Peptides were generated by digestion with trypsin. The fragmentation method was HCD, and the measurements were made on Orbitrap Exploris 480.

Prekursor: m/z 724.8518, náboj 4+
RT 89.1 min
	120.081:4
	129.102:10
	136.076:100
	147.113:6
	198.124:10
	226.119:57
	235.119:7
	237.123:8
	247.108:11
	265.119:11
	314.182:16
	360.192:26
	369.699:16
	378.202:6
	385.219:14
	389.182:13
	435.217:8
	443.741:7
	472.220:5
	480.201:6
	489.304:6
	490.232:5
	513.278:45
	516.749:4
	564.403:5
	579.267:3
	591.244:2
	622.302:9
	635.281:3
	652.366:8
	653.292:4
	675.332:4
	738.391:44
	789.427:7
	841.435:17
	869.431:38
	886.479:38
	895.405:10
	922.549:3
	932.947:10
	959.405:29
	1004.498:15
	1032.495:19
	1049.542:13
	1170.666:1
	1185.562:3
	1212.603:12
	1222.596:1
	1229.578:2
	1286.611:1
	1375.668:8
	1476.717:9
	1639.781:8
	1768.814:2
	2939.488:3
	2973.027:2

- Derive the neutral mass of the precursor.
  Applying (m/z − 1.00728) × 4 yields 2895.378 Da.

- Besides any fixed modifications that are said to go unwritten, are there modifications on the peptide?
  None to report.

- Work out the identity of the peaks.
  y1 +K at 147.113; y4 +LQT at 489.304; y5 +Y at 652.366; y6 +H at 789.427; y7 +P at 886.479; y7(2+) at 443.741; y8 +Y at 1049.542; y9 +Y at 1212.603; y10 +Y at 1375.668; y11 +T at 1476.717; y12 +Y at 1639.781; y14(2+) +PQ at 932.947; y14(3+) at 622.302; b3 +RLD at 385.219; b4 +Q at 513.278; b6 +PQ at 738.391; b6(2+) at 369.699; b7 +M at 869.431; b7(2+) at 435.217; b8 +Y at 1032.495; b8(2+) at 516.749; y1-H2O at 129.102; a7 at 841.435; a8 at 1004.498; int. QP-CO at 198.124; int. QP at 226.119; int. PH at 235.119; int. YT-CO at 237.123; int. YT-H2O at 247.108; int. YT at 265.119; int. YPQ at 389.182; int. PQYT at 490.232; int. YTYY at 591.244; int. PQYTY at 653.292; immonium Y at 136.076

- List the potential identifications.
  RLDQPQMYPQYTYYYPHYLQTK - secure

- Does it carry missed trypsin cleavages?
  1 found, after R1.

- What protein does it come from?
  RNA-binding motif, single-stranded-interacting protein 3 (RBMS3, Q6XE24), residues 4 to 25.

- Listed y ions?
  y1, y4, y5, y6, y7, y8, y9, y10, y11, y12 and y14.